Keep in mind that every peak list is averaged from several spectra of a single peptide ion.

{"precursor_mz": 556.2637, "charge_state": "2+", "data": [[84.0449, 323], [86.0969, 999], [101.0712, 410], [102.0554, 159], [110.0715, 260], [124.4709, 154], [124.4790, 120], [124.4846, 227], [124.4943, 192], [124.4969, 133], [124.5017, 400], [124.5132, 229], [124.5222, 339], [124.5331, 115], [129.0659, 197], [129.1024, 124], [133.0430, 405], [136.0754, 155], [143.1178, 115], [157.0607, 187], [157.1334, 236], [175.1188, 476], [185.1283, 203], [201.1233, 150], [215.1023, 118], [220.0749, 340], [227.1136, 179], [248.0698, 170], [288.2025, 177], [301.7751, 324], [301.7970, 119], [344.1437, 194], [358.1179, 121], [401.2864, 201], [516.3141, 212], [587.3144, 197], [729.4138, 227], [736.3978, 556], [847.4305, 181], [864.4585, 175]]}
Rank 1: C(cam)SQGYDIIR
Certainty: confident
Also possible: nothing close
PTMs: carbamidomethylation on C1
Backbone bonds with an ion: 6 of 8
Protein match: Periplasmic protein TrbC (trbC, P18473)
Protein positions: 170-178
Assignments: 175.1188: y1 | 288.2025: y2 | 401.2864: y3 | 516.3141: y4 | 736.3978: y6 | 864.4585: y7 | 248.0698: b2 | 847.4305: y7-NH3 | 358.1179: b3-H2O | 133.0430: a1 | 220.0749: a2 | 84.0449: immonium Q-NH3 | 86.0969: immonium L/I | 101.0712: immonium Q | 136.0754: immonium Y

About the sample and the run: This one is from Escherichia coli. The data were collected using HCD fragmentation.